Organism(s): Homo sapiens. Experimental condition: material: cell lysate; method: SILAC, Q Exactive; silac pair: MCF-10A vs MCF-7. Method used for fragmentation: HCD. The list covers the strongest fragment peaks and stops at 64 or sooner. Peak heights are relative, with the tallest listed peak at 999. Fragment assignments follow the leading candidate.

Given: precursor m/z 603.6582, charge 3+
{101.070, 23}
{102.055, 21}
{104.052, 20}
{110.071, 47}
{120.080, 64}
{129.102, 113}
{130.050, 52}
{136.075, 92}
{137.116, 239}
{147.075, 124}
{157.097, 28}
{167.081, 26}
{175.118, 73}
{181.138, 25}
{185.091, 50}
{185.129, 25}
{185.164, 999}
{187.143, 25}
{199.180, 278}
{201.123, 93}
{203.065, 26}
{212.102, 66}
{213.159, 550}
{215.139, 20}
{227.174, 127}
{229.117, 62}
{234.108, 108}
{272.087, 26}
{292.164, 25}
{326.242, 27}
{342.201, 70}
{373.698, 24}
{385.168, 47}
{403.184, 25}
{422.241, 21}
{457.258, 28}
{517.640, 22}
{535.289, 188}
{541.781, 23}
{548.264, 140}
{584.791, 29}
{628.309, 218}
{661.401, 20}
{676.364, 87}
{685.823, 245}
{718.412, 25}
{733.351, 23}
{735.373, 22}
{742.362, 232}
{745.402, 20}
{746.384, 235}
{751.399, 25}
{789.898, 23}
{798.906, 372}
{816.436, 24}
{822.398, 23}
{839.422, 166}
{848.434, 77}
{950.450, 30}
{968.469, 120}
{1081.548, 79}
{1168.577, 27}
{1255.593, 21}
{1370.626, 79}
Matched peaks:
y1 +Q	147.075
y2 +S	234.108
y5 +KGE	548.264
y6 +K	676.364
y7 +Y	839.422
y8 +E	968.469
y9 +L	1081.548
y10 +S	1168.577
y10 2+	584.791
y11 +S	1255.593
y11 2+	628.309
y12 +D	1370.626
y12 2+	685.823
y13 2+ +L	742.362
y14 2+ +L	798.906
y15 2+ +V	848.434
b2 +IV	213.159
b3 +L	326.242
y1-NH3	130.050
y7-NH3	822.398
y8-H2O	950.450
y13-H2O 2+	733.351
y14-H2O 2+	789.898
a2	185.164
int. LL-CO	199.180
int. SL	201.123
int. DS	203.065
int. LL	227.174
int. LD	229.117
int. YK	292.164
int. LLD	342.201
Q immonium	101.070
E immonium	102.055
Y immonium	136.075
Top candidate: IVLLDSSLEYKKGESQ
ID confidence: 99%
Mass error: -2.2 ppm; Share of listed intensity explained: 75%; Protein match: T-complex protein 1 subunit gamma (CCT3, P49368); Location: 238-253; Species: Homo sapiens; Observed mass: 1807.953 Da